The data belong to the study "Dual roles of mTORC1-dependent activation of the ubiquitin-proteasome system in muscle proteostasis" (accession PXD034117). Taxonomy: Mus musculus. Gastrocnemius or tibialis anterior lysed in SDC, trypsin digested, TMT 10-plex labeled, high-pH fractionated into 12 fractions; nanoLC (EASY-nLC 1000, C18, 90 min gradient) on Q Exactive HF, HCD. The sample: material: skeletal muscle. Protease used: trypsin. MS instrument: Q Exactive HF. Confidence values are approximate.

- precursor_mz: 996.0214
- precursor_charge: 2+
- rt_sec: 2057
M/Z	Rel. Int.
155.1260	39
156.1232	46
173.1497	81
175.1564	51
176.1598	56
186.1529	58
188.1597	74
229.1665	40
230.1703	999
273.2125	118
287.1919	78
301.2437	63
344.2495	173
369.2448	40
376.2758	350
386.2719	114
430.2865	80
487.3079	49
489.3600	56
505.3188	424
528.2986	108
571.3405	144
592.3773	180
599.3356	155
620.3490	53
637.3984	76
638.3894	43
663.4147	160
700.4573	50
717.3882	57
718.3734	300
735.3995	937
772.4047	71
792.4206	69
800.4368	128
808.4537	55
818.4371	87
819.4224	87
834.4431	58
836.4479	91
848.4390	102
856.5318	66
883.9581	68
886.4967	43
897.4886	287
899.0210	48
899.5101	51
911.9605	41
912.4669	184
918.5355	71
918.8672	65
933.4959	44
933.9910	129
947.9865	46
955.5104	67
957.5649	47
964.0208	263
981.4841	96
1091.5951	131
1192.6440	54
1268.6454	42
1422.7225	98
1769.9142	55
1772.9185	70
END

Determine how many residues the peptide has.
The peptide has 13 residues.

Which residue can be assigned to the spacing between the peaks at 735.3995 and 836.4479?
The separation is 101.0484, consistent with threonine (T) at residue mass 101.0477.

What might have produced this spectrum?
(tmt)-RSFDTPPPPM(ox)DEK(tmt)
Reliability: 99%

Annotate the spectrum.
230.1703  tag ion
735.3995  b4
505.3188  y2
376.2758  y1
718.3734  b4-NH3
897.4886  y6-CH4SO
964.0208  precursor-CH4SO++
592.3773  a3
1091.5951  y8-CH4SO
800.4368  y5-CH4SO
386.2719  b1
1422.7225  b11-CH4SO
836.4479  b5
819.4224  b5-NH3
818.4371  b5-H2O
717.3882  b4-H2O
808.4537  a5
1192.6440  y9-CH4SO
620.3490  y3
487.3079  y2-H2O
933.4959  b6

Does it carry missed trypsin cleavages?
The count is 1, after R1.

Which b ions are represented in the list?
b1, b4, b5 and b6.